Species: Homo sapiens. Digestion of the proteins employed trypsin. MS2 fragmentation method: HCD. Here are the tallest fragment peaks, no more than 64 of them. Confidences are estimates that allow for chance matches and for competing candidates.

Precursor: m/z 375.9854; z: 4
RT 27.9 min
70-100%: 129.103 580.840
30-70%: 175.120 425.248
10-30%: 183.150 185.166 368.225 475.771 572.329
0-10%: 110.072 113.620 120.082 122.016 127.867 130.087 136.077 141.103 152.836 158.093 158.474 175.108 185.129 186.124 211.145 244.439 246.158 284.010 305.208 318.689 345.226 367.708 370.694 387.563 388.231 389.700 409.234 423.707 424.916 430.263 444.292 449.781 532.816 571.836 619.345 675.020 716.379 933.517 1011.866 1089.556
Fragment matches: imm H 110.072 | y1-17 158.093 | y1 175.120 | a2 185.166 | b4-17^2 211.145 | y5^2 318.689 | y6^2 368.225 | y10^3 387.563 | y3 409.234 | y7^2 425.248 | y11^3 430.263 | y8^2 475.771 | y10-18^2 571.836 | y10-17^2 572.329 | y10^2 580.840 | y5-17 619.345 | y8-17 933.517
Hits:
1. LVKPLTNVARPHR (99%)
PTMs: none | Monoisotopic mass: 1499.9049 Da | Error: +5.1 ppm | Matched intensity: 56% | Backbone bonds with an ion: 8 of 12 | Protein match: Bone morphogenetic protein 15 (BMP15, O95972) | Position in protein: 97-109 | Measured neutral mass: 1499.912 Da